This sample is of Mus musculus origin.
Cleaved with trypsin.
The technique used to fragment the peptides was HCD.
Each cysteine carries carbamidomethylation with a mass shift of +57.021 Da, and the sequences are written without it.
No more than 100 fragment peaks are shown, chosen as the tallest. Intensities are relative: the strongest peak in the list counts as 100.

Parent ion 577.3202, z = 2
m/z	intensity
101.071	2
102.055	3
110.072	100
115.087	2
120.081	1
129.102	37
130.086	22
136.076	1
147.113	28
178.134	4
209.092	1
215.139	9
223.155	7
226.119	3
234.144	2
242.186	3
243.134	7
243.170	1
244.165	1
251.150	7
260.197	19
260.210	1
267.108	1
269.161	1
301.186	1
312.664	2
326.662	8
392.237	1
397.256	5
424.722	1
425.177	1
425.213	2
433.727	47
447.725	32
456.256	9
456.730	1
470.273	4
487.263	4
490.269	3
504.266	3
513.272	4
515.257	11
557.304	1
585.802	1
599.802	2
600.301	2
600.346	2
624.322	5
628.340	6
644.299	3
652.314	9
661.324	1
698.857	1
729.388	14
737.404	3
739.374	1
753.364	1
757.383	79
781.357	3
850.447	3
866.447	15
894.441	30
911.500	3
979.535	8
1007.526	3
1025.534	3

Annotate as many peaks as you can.
147.113 → y1 +K
260.197 → y2 +L
397.256 → y3 +H
911.500 → y8
456.256 → y8^2+
243.134 → b2 +IE
470.273 → b4 +AR
557.304 → b5 +S
628.340 → b6 +A
757.383 → b7 +E
894.441 → b8 +H
447.725 → b8^2+
1007.526 → b9 +L
504.266 → b9^2+
129.102 → y1-H2O
130.086 → y1-NH3
242.186 → y2-H2O
243.170 → y2-NH3
739.374 → b7-H2O
215.139 → a2
600.346 → a6
729.388 → a7
866.447 → a8
979.535 → a9
223.155 → internal-HL-CO
251.150 → internal-HL
267.108 → internal-EH
425.177 → internal-SAEH
102.055 → imm E
110.072 → imm H

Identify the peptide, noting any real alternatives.
IEARSAEHLK
Probability correct: 99%

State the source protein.
Unconventional myosin-Vb (Myo5b, P21271), residues 909 to 918.

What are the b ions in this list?
b2, b4, b5, b6, b7, b8 and b9.

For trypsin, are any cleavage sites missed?
1; cleavage was missed after R4.